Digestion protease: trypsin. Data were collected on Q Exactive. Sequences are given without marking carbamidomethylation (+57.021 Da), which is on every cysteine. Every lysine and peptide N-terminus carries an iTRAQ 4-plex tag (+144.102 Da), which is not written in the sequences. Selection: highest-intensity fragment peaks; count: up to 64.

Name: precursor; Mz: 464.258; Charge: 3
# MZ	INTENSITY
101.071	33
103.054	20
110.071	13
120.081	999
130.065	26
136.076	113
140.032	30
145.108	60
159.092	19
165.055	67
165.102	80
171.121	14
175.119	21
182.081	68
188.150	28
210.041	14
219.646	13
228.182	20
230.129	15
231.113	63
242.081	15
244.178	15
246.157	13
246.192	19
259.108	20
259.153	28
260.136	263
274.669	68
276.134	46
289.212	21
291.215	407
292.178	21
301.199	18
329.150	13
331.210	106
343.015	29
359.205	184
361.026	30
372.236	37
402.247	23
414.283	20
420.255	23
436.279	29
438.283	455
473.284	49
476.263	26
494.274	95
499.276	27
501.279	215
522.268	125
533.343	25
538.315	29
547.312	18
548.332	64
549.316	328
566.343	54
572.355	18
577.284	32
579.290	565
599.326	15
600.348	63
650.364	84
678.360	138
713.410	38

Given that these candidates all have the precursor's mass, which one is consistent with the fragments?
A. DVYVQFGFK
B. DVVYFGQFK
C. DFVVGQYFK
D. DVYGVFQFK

Choose D, DVYGVFQFK.

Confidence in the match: very strong, 99%
Peak labels:
immonium Q	101.071
immonium F	120.081
immonium Y	136.076
whole tag	145.108
y2^2	219.646
b1	260.136
FQ internal	276.134
y1	291.215
a2	331.210
b2	359.205
y2	438.283
a3	494.274
b3	522.268
y3-H2O	548.332
y3-NH3	549.316
y3	566.343
b4	579.290
a5	650.364
b5	678.360
y4	713.410